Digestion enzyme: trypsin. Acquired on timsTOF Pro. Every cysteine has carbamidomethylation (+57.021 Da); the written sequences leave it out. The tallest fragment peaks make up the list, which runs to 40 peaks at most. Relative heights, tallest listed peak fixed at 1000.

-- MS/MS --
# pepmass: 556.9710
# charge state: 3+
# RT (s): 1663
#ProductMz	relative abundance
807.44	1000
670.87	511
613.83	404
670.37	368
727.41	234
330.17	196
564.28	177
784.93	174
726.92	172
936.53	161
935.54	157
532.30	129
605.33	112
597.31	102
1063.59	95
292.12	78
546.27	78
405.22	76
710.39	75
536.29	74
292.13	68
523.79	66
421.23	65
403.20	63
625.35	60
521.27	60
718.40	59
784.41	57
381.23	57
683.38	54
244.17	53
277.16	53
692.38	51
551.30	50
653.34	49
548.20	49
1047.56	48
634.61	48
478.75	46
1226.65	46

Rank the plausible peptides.
1) TDILYQKPLESHPK (near certain)

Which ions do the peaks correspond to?
244.17 -> y(2); 381.23 -> y(3); 597.31 -> y(5); 710.39 -> y(6); 807.44 -> y(7); 935.54 -> y(8); 1063.59 -> y(9); 532.30 -> y(9)^2; 1226.65 -> y(10); 613.83 -> y(10)^2; 670.37 -> y(11)^2; 726.92 -> y(12)^2; 330.17 -> b(3); 692.38 -> y(6)-H2O; 523.79 -> y(9)-NH3^2; 605.33 -> y(10)-NH3^2; 718.40 -> y(12)-NH3^2; 551.30 -> p-NH3^3; 277.16 -> int(LY); 292.13 -> int(YQ); 564.28 -> int(PLESH); 670.87 -> y(11)^2+i; 727.41 -> y(12)^2+i; 936.53 -> y(8)+i

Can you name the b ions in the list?
b3.

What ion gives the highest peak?
m/z 807.44: y(7), the last 7 residues (PLESHPK), charge 1+.